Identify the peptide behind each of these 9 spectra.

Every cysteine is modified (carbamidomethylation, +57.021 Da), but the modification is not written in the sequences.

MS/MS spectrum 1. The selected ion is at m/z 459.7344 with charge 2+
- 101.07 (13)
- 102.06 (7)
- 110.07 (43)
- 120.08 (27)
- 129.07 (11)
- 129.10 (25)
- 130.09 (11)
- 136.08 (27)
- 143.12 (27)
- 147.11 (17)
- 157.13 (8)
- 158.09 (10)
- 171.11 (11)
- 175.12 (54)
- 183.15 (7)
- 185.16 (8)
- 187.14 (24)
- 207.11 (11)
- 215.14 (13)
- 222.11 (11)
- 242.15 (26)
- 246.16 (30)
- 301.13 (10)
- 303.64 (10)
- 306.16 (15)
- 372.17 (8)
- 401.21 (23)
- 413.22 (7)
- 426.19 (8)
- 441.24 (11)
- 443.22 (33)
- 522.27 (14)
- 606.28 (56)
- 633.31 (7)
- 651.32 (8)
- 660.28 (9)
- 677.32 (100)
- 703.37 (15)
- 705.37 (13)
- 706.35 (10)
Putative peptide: AGLAYHMR
Probability: 99%
PTMs: none
Formula: C40H63N13O10S
Share of listed intensity explained: 60%
Bonds covered: 6 of 7
Observed mass: 917.454 Da
Fragment assignments: [(175.12, "y1+"), (306.16, "y2+"), (443.22, "y3+"), (606.28, "y4+"), (303.64, "y4++"), (677.32, "y5+"), (129.07, "b2+"), (242.15, "b3+"), (158.09, "y1-NH3+"), (426.19, "y3-NH3+"), (101.07, "a2+"), (143.12, "internal GL-CO"), (171.11, "internal GL"), (301.13, "internal YH"), (372.17, "internal AYH"), (110.07, "imm. H"), (136.08, "imm. Y")]

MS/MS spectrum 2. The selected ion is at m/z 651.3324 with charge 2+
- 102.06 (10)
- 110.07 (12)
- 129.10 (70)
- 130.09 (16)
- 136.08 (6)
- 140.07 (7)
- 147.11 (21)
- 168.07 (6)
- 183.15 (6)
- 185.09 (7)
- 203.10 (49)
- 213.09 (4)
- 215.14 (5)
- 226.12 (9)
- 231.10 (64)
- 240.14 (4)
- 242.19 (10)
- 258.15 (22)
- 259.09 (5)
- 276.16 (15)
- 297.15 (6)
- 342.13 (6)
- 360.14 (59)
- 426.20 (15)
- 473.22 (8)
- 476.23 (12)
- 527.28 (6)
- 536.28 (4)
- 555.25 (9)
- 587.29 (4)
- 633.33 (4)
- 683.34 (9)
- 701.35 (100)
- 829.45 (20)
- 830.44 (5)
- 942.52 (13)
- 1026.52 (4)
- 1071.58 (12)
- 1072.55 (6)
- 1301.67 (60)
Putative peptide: TEELKPQAEEK
Probability: 99%
PTMs: none
Formula: C55H92N14O22
Share of listed intensity explained: 86%
Bonds covered: 7 of 10
Observed mass: 1300.650 Da
Fragment assignments: [(147.11, "y1+"), (276.16, "y2+"), (476.23, "y4+"), (701.35, "y6+"), (829.45, "y7+"), (942.52, "y8+"), (1071.58, "y9+"), (231.10, "b2+"), (360.14, "b3+"), (473.22, "b4+"), (1026.52, "b9+"), (129.10, "y1-H2O+"), (130.09, "y1-NH3+"), (258.15, "y2-H2O+"), (683.34, "y6-H2O+"), (527.28, "y9-H2O++"), (213.09, "b2-H2O+"), (342.13, "b3-H2O+"), (203.10, "a2+"), (1301.67, "p+"), (226.12, "internal PQ"), (242.19, "internal LK"), (259.09, "internal EE"), (297.15, "internal PQA"), (102.06, "imm. E")]

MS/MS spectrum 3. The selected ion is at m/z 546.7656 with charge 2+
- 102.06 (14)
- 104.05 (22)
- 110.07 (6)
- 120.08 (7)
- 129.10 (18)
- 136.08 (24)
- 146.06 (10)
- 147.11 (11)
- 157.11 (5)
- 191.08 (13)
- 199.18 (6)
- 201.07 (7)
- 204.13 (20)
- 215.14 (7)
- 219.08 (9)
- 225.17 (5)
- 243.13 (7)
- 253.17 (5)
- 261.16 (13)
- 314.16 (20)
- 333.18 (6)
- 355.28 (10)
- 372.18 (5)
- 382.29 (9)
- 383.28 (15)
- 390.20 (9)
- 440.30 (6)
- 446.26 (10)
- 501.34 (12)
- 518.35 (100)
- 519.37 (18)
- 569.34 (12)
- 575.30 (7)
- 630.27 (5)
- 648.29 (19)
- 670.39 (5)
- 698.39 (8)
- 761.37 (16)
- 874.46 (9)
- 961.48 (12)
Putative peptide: MSLIEEEGGK
Probability: 99%
PTMs: none
Formula: C45H77N11O18S
Share of listed intensity explained: 42%
Bonds covered: 8 of 9
Observed mass: 1091.517 Da
Fragment assignments: [(147.11, "y1+"), (204.13, "y2+"), (261.16, "y3+"), (390.20, "y4+"), (648.29, "y6+"), (761.37, "y7+"), (874.46, "y8+"), (961.48, "y9+"), (219.08, "b2+"), (129.10, "y1-H2O+"), (372.18, "y4-H2O+"), (630.27, "y6-H2O+"), (201.07, "b2-H2O+"), (314.16, "b3-H2O+"), (191.08, "a2+"), (102.06, "imm. E"), (104.05, "imm. M")]

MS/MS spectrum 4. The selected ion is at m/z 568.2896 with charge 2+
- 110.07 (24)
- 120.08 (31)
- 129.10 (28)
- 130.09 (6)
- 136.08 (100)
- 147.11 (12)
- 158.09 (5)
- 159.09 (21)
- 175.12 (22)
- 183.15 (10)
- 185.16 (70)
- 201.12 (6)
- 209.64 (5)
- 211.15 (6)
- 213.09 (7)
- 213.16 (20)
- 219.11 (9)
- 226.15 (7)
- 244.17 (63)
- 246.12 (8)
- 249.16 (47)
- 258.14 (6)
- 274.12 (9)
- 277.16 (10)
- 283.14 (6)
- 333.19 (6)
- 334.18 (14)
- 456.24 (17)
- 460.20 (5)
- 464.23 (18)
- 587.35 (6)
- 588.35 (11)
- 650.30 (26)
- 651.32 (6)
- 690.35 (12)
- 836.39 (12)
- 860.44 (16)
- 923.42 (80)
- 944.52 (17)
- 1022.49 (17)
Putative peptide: IVSWWMTGR
Probability: 99%
PTMs: none
Formula: C53H78N14O12S
Share of listed intensity explained: 37%
Bonds covered: 7 of 8
Observed mass: 1134.565 Da
Fragment assignments: [(175.12, "y1+"), (333.19, "y3+"), (464.23, "y4+"), (650.30, "y5+"), (836.39, "y6+"), (923.42, "y7+"), (1022.49, "y8+"), (213.16, "b2+"), (158.09, "y1-NH3+"), (185.16, "a2+"), (159.09, "imm. W")]

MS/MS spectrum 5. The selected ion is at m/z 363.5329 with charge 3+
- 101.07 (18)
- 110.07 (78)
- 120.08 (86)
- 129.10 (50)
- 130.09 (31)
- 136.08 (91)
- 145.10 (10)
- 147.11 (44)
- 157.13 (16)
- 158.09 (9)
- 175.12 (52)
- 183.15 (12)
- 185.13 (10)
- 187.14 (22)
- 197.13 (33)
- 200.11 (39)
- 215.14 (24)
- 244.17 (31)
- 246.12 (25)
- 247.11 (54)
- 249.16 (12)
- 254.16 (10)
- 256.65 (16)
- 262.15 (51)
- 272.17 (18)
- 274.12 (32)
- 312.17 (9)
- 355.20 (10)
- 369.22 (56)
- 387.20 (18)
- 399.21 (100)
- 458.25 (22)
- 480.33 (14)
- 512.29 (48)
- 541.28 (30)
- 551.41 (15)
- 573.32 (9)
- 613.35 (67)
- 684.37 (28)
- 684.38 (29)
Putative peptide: QYIATIHSR
Probability: 99%
PTMs: none
Formula: C48H77N15O14
Share of listed intensity explained: 58%
Bonds covered: 6 of 8
Observed mass: 1087.577 Da
Fragment assignments: [(175.12, "y1+"), (262.15, "y2+"), (399.21, "y3+"), (200.11, "y3++"), (512.29, "y4+"), (256.65, "y4++"), (613.35, "y5+"), (684.38, "y6+"), (158.09, "y1-NH3+"), (274.12, "b2-H2O+"), (387.20, "b3-H2O+"), (458.25, "b4-H2O+"), (101.07, "a1+"), (157.13, "internal IA-CO"), (185.13, "internal IA"), (187.14, "internal TI-CO"), (197.13, "internal TI-H2O"), (215.14, "internal TI"), (110.07, "imm. H"), (136.08, "imm. Y")]

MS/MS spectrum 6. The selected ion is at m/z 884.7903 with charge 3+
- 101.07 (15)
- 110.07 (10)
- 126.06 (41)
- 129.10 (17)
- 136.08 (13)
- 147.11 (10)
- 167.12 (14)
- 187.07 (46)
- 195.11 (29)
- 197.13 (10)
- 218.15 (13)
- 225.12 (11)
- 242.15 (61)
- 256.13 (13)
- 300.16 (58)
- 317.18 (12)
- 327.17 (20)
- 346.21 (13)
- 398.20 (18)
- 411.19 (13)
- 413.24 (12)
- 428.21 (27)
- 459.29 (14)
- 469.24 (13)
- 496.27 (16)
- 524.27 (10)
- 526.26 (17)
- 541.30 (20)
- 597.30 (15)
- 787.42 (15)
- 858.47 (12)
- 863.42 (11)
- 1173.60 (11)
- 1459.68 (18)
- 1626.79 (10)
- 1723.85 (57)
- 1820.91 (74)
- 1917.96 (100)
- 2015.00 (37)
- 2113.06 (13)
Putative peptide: GELQLPPPPPPGHYGAWAAQELQAK
Probability: 99%
PTMs: none
Formula: C123H182N32O34
Share of listed intensity explained: 72%
Bonds covered: 14 of 24
Observed mass: 2651.349 Da
Fragment assignments: [(147.11, "y1+"), (218.15, "y2+"), (346.21, "y3+"), (459.29, "y4+"), (858.47, "y8+"), (1626.79, "y15+"), (1723.85, "y16+"), (1820.91, "y17+"), (1917.96, "y18+"), (2015.00, "y19+"), (187.07, "b2+"), (300.16, "b3+"), (428.21, "b4+"), (541.30, "b5+"), (129.10, "y1-H2O+"), (411.19, "b4-NH3+"), (524.27, "b5-NH3+"), (167.12, "internal PP-CO"), (195.11, "internal PP"), (242.15, "internal LQ"), (101.07, "imm. Q"), (110.07, "imm. H"), (136.08, "imm. Y")]

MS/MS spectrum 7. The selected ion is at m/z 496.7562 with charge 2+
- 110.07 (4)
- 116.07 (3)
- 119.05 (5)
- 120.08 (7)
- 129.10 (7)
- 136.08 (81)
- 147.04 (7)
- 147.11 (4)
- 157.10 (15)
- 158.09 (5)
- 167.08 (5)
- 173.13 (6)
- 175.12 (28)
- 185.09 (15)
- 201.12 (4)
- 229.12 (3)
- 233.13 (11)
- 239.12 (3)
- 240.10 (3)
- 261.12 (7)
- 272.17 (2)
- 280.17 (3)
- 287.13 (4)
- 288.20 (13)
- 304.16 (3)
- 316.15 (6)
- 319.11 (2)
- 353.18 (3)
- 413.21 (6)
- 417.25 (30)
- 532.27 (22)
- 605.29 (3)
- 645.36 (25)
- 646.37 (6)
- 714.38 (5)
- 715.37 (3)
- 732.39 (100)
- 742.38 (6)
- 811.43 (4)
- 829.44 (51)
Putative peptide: YPSLDLER
Probability: 99%
PTMs: none
Formula: C44H69N11O15
Share of listed intensity explained: 84%
Bonds covered: 7 of 7
Observed mass: 991.498 Da
Fragment assignments: [(175.12, "y1+"), (304.16, "y2+"), (417.25, "y3+"), (532.27, "y4+"), (645.36, "y5+"), (732.39, "y6+"), (829.44, "y7+"), (261.12, "b2+"), (158.09, "y1-NH3+"), (287.13, "y2-NH3+"), (714.38, "y6-H2O+"), (715.37, "y6-NH3+"), (811.43, "y7-H2O+"), (233.13, "a2+"), (157.10, "internal PS-CO"), (167.08, "internal PS-H2O"), (173.13, "internal SL-CO"), (185.09, "internal PS"), (201.12, "internal SL"), (229.12, "internal LD"), (316.15, "internal SLD"), (413.21, "internal PSLD"), (136.08, "imm. Y")]

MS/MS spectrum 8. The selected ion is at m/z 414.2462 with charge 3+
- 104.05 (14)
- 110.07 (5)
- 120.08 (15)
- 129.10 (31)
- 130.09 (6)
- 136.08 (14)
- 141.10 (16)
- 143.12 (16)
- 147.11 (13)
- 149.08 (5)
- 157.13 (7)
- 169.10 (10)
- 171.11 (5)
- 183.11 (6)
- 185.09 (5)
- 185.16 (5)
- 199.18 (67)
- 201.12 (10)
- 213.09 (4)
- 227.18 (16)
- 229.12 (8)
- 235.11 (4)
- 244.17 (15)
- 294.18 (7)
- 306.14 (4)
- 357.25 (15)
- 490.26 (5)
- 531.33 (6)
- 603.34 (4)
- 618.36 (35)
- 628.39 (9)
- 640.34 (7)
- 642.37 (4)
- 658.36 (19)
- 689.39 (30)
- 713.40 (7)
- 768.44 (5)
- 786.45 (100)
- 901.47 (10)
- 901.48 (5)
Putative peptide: LLIDPASIRDK
Probability: 99%
PTMs: none
Formula: C55H97N15O17
Share of listed intensity explained: 67%
Bonds covered: 7 of 10
Observed mass: 1239.717 Da
Fragment assignments: [(147.11, "y1+"), (531.33, "y4+"), (618.36, "y5+"), (689.39, "y6+"), (786.45, "y7+"), (901.48, "y8+"), (227.18, "b2+"), (129.10, "y1-H2O+"), (130.09, "y1-NH3+"), (768.44, "y7-H2O+"), (199.18, "a2+"), (141.10, "internal PA-CO"), (169.10, "internal PA"), (183.11, "internal SI-H2O"), (185.09, "internal DP-CO"), (201.12, "internal SI"), (213.09, "internal DP"), (229.12, "internal ID"), (640.34, "internal PASIRD")]

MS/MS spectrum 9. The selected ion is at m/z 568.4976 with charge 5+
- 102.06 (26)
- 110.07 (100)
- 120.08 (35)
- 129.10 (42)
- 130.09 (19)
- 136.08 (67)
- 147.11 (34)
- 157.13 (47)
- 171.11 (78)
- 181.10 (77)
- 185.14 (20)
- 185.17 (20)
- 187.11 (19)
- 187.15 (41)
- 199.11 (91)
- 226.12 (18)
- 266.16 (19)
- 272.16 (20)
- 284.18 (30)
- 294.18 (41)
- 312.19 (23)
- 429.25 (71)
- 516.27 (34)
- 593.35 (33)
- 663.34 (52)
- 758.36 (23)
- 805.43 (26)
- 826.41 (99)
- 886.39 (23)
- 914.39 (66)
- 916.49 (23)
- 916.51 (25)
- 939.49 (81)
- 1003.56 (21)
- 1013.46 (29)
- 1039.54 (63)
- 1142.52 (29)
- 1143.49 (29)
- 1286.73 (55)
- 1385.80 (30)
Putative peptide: VMDHPGNYVEPTIVTGLVHDAPIVHK
Probability: 90%
PTMs: none
Formula: C128H200N34O37S
Share of listed intensity explained: 41%
Bonds covered: 9 of 25
Observed mass: 2837.452 Da
Fragment assignments: [(147.11, "y1+"), (284.18, "y2+"), (916.51, "y8+"), (593.35, "y11++"), (1286.73, "y12+"), (1385.80, "y13+"), (914.39, "b8+"), (1013.46, "b9+"), (1142.52, "b10+"), (129.10, "y1-H2O+"), (130.09, "y1-NH3+"), (886.39, "a8+"), (272.16, "internal TGL"), (294.18, "internal PTI-H2O"), (312.19, "internal PTI"), (102.06, "imm. E"), (110.07, "imm. H"), (136.08, "imm. Y")]

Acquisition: The sample analysed here came from Rattus norvegicus. Digestion enzyme: trypsin. Instrument: Q Exactive HF-X. Fragment m/z values are singly charged equivalents where a charge could be assigned, and as recorded otherwise.